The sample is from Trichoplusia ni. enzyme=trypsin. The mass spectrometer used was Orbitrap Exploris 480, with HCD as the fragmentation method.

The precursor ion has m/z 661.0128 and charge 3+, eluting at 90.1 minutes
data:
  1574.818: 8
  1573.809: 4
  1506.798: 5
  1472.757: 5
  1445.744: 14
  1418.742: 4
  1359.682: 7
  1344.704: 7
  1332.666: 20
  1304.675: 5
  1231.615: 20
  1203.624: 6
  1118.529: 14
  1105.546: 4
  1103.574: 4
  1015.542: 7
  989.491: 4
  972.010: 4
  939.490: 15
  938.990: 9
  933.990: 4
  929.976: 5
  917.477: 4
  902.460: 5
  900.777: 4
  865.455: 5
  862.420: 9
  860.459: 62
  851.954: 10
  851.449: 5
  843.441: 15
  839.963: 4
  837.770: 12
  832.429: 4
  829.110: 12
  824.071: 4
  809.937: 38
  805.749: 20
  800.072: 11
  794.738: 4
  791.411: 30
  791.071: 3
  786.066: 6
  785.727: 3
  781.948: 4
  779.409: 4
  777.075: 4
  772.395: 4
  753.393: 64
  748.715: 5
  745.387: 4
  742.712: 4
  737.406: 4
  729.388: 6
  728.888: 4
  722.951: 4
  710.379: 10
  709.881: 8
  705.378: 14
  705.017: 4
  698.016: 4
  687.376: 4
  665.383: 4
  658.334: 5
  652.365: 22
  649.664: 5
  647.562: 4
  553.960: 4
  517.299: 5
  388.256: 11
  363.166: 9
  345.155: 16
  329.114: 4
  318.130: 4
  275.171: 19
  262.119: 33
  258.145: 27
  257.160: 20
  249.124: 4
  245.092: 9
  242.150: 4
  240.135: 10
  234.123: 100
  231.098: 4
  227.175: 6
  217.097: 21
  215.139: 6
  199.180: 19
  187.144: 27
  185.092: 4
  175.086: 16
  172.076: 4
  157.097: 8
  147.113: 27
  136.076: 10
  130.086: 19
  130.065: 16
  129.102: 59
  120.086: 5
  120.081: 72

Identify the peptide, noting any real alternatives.
NFTISDSERLLSTEIQK
Confidence: secure
Not ruled out: none found

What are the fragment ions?
234.123 a2, 120.081 imm(F), 753.393 y13++, 860.459 y15++, 129.102 y1-H2O, 809.937 y14++, 262.119 b2, 147.113 y1, 258.145 y2-NH3, 187.144 internal-TI-CO, 652.365 y11++, 257.160 y2-H2O, 130.086 y1-NH3, 275.171 y2, 199.180 internal-LL-CO, 345.155 b3-H2O, 705.378 y6, 388.256 y3, 851.954 y15-NH3++, 710.379 y12++ isotope, 245.092 b2-NH3, 363.166 b3, 709.881 y12++, 227.175 internal-LL, 215.139 internal-TI, 851.449 y15-H2O++, 517.299 y4, 242.150 internal-IQ, 1418.742 y12, 231.098 internal-TE, 249.124 internal-FT, 933.990 y16++, 318.130 internal-STE

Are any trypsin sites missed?
1 missed: after R9.